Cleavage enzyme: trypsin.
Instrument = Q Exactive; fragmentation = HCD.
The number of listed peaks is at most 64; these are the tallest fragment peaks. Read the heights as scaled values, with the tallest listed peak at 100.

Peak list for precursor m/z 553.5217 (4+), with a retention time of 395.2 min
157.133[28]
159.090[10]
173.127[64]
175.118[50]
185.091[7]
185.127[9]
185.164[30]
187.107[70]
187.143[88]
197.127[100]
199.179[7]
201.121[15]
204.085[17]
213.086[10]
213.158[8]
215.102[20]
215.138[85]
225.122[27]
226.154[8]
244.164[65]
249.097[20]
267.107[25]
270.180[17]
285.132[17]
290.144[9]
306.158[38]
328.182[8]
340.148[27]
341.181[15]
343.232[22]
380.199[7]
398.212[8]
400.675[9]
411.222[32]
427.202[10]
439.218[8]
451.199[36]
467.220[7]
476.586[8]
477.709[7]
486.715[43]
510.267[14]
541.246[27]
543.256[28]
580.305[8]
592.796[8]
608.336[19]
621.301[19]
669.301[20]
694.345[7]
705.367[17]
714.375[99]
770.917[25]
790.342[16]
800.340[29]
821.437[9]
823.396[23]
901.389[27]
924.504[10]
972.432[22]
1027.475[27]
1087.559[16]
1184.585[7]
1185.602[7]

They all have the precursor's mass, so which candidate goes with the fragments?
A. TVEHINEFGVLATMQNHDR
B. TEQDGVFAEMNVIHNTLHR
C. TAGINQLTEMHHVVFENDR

It's A: TVEHINEFGVLATMQNHDR. Matched b and y ions per candidate: 21 for A, 1 for B and 2 for C.

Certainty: confident
Peak labels: [(173.127, "a2"), (175.118, "y1"), (486.715, "y8++"), (451.199, "y7++"), (800.340, "y6"), (543.256, "y9++"), (1027.475, "b9"), (901.389, "y7"), (541.246, "y4"), (823.396, "b7"), (972.432, "y8"), (669.301, "y5"), (621.301, "y11++"), (270.180, "internal GVL"), (201.121, "b2"), (427.202, "y3"), (290.144, "y2"), (400.675, "y6++"), (580.305, "b5"), (592.796, "y10++"), (467.220, "b4"), (1184.585, "y10"), (694.345, "b6"), (477.709, "y8-H2O++")]